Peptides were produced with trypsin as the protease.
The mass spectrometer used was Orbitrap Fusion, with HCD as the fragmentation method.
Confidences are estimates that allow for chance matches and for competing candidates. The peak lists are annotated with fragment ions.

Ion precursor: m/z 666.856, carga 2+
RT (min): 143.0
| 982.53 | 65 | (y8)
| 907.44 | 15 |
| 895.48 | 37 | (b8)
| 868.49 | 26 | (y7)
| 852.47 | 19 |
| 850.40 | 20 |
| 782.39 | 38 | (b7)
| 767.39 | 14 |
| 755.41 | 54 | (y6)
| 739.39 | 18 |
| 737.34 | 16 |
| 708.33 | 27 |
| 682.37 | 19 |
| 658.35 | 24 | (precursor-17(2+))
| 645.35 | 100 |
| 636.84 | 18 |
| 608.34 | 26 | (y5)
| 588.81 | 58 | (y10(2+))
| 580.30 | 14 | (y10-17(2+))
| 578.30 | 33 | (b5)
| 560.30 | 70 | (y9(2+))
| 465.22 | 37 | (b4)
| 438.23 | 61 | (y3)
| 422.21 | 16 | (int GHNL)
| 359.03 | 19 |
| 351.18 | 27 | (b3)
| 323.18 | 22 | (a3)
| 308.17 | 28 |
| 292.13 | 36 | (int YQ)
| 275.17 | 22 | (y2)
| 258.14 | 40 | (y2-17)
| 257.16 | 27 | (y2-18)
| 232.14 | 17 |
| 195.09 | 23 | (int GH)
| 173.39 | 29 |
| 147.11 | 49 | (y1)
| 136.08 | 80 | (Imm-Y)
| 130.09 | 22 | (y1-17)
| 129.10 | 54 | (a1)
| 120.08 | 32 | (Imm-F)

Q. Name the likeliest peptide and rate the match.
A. {"(carb)-LGHNLFGIYQK": "strong"}

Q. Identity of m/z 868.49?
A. Ion y7 is the peak at m/z 868.49: the last 7 residues (LFGIYQK), charge 1+.

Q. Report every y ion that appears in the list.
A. y1, y2, y3, y5, y6, y7, y8, y9 and y10.

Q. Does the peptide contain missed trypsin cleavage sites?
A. None were missed.

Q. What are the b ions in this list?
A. b3, b4, b5, b7 and b8.